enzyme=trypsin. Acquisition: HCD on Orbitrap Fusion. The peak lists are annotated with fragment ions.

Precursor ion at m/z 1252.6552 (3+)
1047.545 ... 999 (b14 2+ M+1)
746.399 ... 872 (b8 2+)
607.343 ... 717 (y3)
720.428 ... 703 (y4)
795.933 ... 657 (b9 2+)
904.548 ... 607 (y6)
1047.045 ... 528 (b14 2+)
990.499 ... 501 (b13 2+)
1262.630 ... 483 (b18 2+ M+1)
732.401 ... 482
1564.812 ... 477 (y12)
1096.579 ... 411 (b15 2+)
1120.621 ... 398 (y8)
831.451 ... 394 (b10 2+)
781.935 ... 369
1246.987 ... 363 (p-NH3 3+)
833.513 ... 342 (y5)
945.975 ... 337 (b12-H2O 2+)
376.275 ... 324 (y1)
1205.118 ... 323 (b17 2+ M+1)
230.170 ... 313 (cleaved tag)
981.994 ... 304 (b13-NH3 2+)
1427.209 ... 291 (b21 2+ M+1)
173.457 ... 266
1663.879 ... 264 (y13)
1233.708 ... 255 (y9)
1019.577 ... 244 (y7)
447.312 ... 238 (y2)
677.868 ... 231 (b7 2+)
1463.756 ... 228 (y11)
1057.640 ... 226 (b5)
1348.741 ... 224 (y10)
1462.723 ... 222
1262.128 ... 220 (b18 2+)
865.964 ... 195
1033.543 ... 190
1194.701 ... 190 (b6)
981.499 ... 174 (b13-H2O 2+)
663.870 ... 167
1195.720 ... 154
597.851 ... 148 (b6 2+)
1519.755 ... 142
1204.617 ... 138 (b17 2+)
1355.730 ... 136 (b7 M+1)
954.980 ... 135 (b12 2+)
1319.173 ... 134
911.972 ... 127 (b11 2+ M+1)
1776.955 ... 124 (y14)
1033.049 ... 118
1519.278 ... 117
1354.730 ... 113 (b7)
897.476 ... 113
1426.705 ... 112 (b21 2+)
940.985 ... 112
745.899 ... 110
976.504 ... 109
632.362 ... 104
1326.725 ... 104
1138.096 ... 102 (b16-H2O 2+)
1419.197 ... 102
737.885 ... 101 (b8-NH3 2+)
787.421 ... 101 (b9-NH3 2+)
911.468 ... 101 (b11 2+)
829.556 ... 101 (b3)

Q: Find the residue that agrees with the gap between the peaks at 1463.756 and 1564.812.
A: The spacing of 101.056 matches threonine (T), whose residue mass is 101.048.

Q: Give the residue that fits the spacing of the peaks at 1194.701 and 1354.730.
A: Spacing 160.029 -> cysteine (C) with carbamidomethylation, residue mass 160.031.

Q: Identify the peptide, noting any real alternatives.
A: [TMT6plex]-LK[TMT6plex]ENNHC[Carbamidomethyl]HVAC[Carbamidomethyl]SALVTDDLTDAIIC[Carbamidomethyl]AK[TMT6plex]
P(correct): 99%

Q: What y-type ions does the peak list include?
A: y1, y2, y3, y4, y5, y6, y7, y8, y9, y10, y11, y12, y13 and y14.